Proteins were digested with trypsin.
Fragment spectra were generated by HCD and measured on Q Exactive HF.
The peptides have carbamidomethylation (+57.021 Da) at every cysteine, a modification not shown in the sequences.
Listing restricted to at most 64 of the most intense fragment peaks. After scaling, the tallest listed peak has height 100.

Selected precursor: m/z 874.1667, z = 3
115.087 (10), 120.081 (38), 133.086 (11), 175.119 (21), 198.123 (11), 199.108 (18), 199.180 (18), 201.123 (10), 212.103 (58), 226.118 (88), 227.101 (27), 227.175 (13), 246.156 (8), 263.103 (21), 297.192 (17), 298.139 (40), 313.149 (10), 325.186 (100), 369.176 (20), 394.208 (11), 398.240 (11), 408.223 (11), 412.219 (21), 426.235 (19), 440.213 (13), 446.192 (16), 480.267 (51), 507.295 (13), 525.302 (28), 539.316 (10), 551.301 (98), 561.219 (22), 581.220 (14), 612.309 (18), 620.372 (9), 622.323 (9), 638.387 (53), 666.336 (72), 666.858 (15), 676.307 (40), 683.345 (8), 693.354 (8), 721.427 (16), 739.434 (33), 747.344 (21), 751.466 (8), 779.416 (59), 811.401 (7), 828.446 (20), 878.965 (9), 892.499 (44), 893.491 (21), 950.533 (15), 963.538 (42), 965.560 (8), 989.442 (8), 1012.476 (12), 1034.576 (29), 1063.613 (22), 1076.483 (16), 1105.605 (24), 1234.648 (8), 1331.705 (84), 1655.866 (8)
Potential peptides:
1) LLPQVSLITPNLPEAAALLDAPHAR | 0.98
Mods: none | Chemical formula: C119H198N32O34 | Monoisotopic mass: 2619.4748 Da | Matched intensity: 70% | Backbone bonds with an ion: 17 of 24 | Neutral mass: 2619.478 Da | Residues the ladder does not order: P3-S6, P10-L12, P22-H23
Marked peaks: 175.119 (y_1), 198.123 (int(PQ-CO)), 199.108 (int(TP)), 199.180 (a_2), 201.123 (int(SL)), 212.103 (int(PN)), 226.118 (int(PQ)), 227.101 (int(PE)), 227.175 (b_2), 246.156 (y_2), 298.139 (int(PEA)), 313.149 (int(TPN)), 325.186 (int(PQV)), 369.176 (int(PEAA)), 412.219 (int(PQVS)), 426.235 (int(ITPN)), 440.213 (int(PEAAA)), 480.267 (y_4), 525.302 (int(PQVSL)), 551.301 (y_5), 620.372 (b_6-H2O), 622.323 (int(PNLPEA)), 638.387 (b_6), 666.336 (y_6), 751.466 (b_7), 779.416 (y_7), 828.446 (y_16 2+), 878.965 (y_17 2+), 892.499 (y_8), 963.538 (y_9), 1034.576 (y_10), 1105.605 (y_11), 1234.648 (y_12), 1331.705 (y_13)